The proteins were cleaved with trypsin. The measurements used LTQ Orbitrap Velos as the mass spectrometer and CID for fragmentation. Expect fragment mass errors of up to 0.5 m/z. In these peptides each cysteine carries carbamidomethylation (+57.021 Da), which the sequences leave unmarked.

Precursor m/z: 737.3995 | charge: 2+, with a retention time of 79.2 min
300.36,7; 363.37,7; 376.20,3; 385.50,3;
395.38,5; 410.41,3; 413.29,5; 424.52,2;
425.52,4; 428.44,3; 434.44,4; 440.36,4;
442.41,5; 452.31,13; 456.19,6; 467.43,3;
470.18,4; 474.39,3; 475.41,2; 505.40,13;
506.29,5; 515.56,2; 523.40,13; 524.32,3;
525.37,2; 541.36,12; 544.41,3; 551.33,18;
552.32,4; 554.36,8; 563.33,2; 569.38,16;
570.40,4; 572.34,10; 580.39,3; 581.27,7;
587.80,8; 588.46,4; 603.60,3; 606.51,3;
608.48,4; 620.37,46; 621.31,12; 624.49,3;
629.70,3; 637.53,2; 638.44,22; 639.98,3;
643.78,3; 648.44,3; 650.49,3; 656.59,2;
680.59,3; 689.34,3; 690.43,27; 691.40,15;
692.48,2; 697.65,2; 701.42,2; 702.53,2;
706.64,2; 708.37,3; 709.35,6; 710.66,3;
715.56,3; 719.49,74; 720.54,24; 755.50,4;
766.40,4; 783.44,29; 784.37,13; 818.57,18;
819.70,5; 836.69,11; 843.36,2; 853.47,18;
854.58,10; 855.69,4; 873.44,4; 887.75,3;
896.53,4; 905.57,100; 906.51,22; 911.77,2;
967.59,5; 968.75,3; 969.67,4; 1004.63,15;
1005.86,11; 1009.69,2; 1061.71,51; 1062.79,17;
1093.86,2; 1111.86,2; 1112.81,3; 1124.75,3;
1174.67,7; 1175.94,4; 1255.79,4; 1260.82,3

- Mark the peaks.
  b3+ = 300.36, y3+ = 363.37, b4-H2O+ = 395.38, b4+ = 413.29, y4+ = 434.44, a5+ = 442.41, b5-H2O+ = 452.31, y5+ = 505.40, y5+ iso1 = 506.29, a6+ = 541.36, b6-H2O+ = 551.33, b6-H2O+ iso1 = 552.32, b6+ = 569.38, b6+ iso1 = 570.40, y12++ = 587.80, y6+ = 620.37, y6+ iso1 = 621.31, b7-H2O+ = 638.44, b7+ = 656.59, y7-H2O+ = 701.42, y7+ = 719.49, y7+ iso1 = 720.54, b8+ = 755.50, y8+ = 818.57, y8+ iso1 = 819.70, y9+ = 905.57, y9+ iso1 = 906.51, b10+ = 969.67, y10+ = 1004.63, y11+ = 1061.71, y11+ iso1 = 1062.79, y12+ = 1174.67

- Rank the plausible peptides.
  #1 EGLLGVSVVDAATSR (confidence 0.99)

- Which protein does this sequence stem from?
  PorV/PorQ family protein (MXAN_1424, Q1DCE2), residues 77 to 91.

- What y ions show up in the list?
  y3, y4, y5, y6, y7, y8, y9, y10, y11 and y12.

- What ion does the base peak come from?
  It is y9+ at m/z 905.57: the last 9 residues (SVVDAATSR), charge 1+.

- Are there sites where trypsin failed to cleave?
  No, none.